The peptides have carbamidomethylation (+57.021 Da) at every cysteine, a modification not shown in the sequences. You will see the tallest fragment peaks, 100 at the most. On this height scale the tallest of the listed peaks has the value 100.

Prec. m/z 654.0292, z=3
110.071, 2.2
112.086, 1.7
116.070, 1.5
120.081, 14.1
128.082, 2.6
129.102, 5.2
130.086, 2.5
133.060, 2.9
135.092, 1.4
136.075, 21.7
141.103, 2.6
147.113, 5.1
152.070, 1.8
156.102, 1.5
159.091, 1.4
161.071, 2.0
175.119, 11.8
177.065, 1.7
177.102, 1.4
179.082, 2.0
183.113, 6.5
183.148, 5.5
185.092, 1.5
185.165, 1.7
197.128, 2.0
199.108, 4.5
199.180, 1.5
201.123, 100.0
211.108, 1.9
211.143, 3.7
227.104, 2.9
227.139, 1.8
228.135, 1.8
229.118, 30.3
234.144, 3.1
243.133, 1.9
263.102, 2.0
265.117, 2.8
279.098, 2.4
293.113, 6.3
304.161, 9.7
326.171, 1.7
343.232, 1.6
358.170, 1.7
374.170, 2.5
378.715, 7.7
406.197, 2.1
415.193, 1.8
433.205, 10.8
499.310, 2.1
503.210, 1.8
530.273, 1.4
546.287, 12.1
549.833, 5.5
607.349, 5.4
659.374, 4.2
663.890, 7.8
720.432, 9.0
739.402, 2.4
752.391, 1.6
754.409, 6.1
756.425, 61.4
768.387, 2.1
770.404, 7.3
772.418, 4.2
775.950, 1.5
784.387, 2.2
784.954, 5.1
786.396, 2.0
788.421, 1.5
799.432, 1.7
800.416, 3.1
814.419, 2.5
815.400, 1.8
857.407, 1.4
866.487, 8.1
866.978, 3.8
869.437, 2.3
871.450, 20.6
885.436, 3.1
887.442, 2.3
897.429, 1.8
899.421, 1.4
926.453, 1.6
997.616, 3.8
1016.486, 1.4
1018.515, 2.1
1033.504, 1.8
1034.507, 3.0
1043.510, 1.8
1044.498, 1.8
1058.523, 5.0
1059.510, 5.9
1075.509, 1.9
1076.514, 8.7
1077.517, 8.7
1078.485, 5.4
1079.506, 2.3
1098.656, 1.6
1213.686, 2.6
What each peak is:
y1 +K: 147.113
y2 +S: 234.144
y9: 997.616
y9^2: 499.310
y10 +T: 1098.656
y10^2: 549.833
y11 +D: 1213.686
y11^2: 607.349
y12^2 +L: 663.890
y13^2 +L: 720.432
y14^2 +E: 784.954
y15^2 +Y: 866.487
b2 +EV: 229.118
y1-H2O: 129.102
y1-NH3: 130.086
y14-H2O^2: 775.950
b2-H2O: 211.108
b3-H2O: 374.170
b4-H2O: 503.210
a2: 201.123
int. YEL: 406.197
imm(R-NH3): 112.086
imm(Y): 136.075
Proposed peptide: EVYELLDTPGRVLLQSK
P(correct): 99%
Runners-up: none
Chemical formula: C88H146N22O28
Theoretical neutral mass: 1959.0677 Da
Protein: Bifunctional phosphoribosylaminoimidazole carboxylase/phosphoribosylaminoimidazole succinocarboxamide synthetase (Paics, Q9DCL9)
Neutral mass: 1959.066 Da
Order taken from the database: E1-V2, P9-Q15

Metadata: The study covers Homo sapiens and Mus musculus. Recorded for this sample: strain: C57BL/6; material: cerebellum; genotype: wild type; extract: whole tissue lysate (8 M urea); method: Orbitrap Exploris 480. The digest was prepared with trypsin. Peptide fragmentation: HCD.